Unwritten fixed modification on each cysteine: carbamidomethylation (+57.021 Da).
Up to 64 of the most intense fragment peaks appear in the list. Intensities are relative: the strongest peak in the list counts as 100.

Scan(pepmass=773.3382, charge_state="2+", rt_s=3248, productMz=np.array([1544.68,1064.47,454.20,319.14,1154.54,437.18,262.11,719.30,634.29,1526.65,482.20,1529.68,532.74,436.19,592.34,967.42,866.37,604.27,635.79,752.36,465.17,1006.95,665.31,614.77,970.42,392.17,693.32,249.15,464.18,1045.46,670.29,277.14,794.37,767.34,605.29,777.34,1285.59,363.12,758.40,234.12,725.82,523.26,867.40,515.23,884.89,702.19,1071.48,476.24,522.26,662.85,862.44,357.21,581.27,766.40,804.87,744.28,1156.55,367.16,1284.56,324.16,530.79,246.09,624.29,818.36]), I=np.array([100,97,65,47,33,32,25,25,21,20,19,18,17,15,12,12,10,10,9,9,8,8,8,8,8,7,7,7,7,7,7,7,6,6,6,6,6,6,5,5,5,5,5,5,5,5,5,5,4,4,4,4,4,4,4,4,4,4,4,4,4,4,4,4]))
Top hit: FNGYPTFDEWNR, probability 0.99
PTMs: none | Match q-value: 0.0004 | Precursor neutral mass: 1544.662 Da
What each peak is: 234.12 -> a2, 319.14 -> b3, 464.18 -> b4-H2O, 465.17 -> b4-NH3, 482.20 -> b4, 532.74 -> y8++, 604.27 -> y4, 719.30 -> y5, 866.37 -> y6, 967.42 -> y7, 1064.47 -> y8, 1284.56 -> y10

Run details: Proteins were proteolysed with trypsin.